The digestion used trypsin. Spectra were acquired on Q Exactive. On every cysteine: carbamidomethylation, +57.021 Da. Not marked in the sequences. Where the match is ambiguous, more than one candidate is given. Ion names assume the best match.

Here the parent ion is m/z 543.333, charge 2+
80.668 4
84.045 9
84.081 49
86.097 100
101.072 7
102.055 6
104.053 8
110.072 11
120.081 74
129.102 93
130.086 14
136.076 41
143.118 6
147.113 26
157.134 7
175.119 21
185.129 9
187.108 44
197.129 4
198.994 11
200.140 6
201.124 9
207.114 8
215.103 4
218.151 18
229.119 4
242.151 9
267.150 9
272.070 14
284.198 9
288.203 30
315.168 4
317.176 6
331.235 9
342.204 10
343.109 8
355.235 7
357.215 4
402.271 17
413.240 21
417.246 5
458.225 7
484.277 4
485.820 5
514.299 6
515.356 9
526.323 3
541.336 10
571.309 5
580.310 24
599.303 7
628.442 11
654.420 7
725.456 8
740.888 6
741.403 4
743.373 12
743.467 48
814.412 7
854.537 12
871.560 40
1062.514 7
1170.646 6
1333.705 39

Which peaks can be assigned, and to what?
147.113 y1 +K
218.151 y2 +A
331.235 y3 +L
402.271 y4 +A
515.356 y5 +I
628.442 y6 +L
743.467 y7 +D
871.560 y8 +K
485.820 y9++ +V
215.103 b2 +DV
458.225 b4 +KD
571.309 b5 +L
129.102 y1-H2O
130.086 y1-NH3
200.140 y2-H2O
201.124 y2-NH3
725.456 y7-H2O
854.537 y8-NH3
187.108 a2
342.204 internal DLI
357.215 internal KDL
413.240 internal DLIA
84.081 immonium K-NH3
86.097 immonium L/I

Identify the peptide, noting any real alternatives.
DVKDLIALAK, 99%